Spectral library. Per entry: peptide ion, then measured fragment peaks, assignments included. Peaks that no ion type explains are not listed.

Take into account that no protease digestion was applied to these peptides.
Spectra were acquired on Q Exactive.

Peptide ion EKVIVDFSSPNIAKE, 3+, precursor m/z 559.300
148.061 [7.00] <y1>
184.109 [8.05] <internal PN-CO>
185.165 [14.51] <internal VI-CO>
187.108 [7.08] <internal VD-CO>
200.140 [35.21] <internal AK>
212.103 [64.26] <internal PN>
213.160 [10.46] <internal VI>
215.103 [12.84] <internal VD>
228.134 [6.56] <internal NI>
235.108 [31.05] <internal FS>
240.134 [65.58] <b2-H2O>
258.145 [22.63] <b2>
276.156 [36.43] <y2>
299.173 [7.58] <internal NIA>
325.187 [59.13] <internal PNI>
327.677 [21.59] <y6-NH3 2+>
336.191 [51.71] <y6 2+>
339.203 [22.61] <b3-H2O>
347.193 [32.13] <y3>
357.213 [42.19] <b3>
396.224 [32.37] <internal PNIA>
452.287 [30.40] <b4-H2O>
460.277 [22.55] <y4>
574.320 [29.52] <y5>
666.381 [13.45] <b6-H2O>
671.372 [100.00] <y6>
684.394 [31.20] <b6>
758.403 [41.48] <y7>
845.439 [44.51] <y8>
Reliability: near certain

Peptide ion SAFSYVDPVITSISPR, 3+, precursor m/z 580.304
159.077 [11.66] <b2>
169.134 [15.80] <internal PV-CO>
175.119 [4.65] <y1>
187.145 [8.15] <internal IT-CO>
197.129 [7.62] <internal PV>
213.088 [3.58] <internal DP>
215.139 [8.09] <internal IT>
223.108 [13.46] <internal SY-CO>
235.108 [4.01] <internal FS>
251.103 [8.83] <internal SY>
255.145 [18.25] <y2-NH3>
272.172 [8.81] <y2>
306.145 [4.22] <b3>
310.213 [3.88] <internal PVI>
312.155 [7.65] <internal VDP>
359.204 [24.34] <y3>
375.166 [7.40] <b4-H2O>
393.178 [3.78] <b4>
465.198 [4.54] <internal SYVD>
472.289 [26.59] <y4>
538.231 [7.86] <b5-H2O>
556.240 [3.67] <b5>
559.321 [48.63] <y5>
660.368 [100.00] <y6>
755.442 [3.12] <y7-H2O>
770.335 [8.34] <b7>
773.453 [67.53] <y7>
872.523 [3.19] <y8>
966.450 [3.29] <b9>
969.572 [24.69] <y9>
1084.596 [8.79] <y10>
Reliability: near certain